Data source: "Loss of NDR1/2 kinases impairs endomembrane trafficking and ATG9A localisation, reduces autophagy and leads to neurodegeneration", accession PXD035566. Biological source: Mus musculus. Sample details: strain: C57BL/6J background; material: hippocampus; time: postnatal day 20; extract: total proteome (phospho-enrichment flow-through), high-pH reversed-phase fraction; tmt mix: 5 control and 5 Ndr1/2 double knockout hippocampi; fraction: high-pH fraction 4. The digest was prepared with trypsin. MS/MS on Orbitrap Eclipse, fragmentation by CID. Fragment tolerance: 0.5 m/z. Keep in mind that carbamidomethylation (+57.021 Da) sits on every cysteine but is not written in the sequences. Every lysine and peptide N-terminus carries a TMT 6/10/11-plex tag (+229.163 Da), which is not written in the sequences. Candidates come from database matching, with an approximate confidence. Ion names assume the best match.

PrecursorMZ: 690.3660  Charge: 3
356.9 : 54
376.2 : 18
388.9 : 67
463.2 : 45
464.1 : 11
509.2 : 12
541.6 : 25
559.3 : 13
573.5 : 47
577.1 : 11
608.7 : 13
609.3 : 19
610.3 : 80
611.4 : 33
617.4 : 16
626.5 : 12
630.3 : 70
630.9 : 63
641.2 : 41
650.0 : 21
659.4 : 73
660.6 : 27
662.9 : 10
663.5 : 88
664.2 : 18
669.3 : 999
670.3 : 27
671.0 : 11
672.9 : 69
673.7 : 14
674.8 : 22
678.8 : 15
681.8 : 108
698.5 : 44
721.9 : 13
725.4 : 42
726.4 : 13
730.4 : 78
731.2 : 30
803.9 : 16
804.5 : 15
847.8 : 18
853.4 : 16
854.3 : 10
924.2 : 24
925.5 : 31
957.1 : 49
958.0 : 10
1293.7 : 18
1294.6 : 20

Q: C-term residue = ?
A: K, that is, lysine.

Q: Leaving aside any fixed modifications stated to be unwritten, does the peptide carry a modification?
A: Yes, the following: oxidation on M2.

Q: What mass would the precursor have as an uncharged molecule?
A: The neutral mass is 2068.076 Da, from (m/z − 1.00728) × 3.

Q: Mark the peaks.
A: 463.2 is y(2)+, 610.3 is y(3)+, 725.4 is y(4)+, 388.9 is b(4)++, 573.5 is b(7)++, 672.9 is b(9)++, 730.4 is b(10)++, 464.1 is y(2)+ 13C, 611.4 is y(3)+ 13C, 726.4 is y(4)+ 13C

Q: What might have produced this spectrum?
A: RM(ox)QDQLQAQDFSK [confident, 99%]

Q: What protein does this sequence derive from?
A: EH domain-containing protein 3 (Ehd3, Q9QXY6), residues 358 to 370.